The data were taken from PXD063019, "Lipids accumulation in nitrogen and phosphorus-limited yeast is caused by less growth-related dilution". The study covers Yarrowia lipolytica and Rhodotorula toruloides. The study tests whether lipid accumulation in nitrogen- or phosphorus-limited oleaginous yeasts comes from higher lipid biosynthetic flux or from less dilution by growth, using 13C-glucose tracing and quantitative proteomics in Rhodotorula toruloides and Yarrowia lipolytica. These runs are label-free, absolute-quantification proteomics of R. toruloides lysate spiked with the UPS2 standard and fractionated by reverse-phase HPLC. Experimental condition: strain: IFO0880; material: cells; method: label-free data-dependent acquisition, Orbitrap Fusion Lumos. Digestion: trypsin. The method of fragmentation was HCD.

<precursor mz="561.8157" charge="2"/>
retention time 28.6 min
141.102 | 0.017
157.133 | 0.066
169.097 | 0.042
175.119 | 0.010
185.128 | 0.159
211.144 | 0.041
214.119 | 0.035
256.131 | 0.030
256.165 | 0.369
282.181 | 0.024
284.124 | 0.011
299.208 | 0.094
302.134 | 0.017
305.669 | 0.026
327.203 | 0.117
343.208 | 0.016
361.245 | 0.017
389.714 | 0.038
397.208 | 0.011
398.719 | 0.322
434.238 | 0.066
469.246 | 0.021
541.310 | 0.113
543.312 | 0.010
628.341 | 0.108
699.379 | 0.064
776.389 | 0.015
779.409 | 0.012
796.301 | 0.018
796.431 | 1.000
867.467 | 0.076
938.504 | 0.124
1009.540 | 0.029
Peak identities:
141.102 → int. AP-CO
157.133 → a2
169.097 → int. AP
175.119 → y1
185.128 → b2
214.119 → int. AAA
256.131 → int. PAS
256.165 → b3
299.208 → a4
305.669 → y6-H2O 2+
327.203 → b4
343.208 → y3
389.714 → y8-H2O 2+
398.719 → y8 2+
434.238 → y9 2+
541.310 → y5
628.341 → y6
699.379 → y7
779.409 → y8-NH3
796.431 → y8
867.467 → y9
938.504 → y10
1009.540 → y11
Peptide call: LAAAPASPTPAR
Probability correct: 99%
Modifications: none; Formula: C49H83N15O15; Calculated monoisotopic mass: 1121.6193 Da; Explained intensity: 94%; Cleavages seen: 9 of 11; Neutral mass: 1121.617 Da; Order not shown by the fragments: P8-T9, P10-A11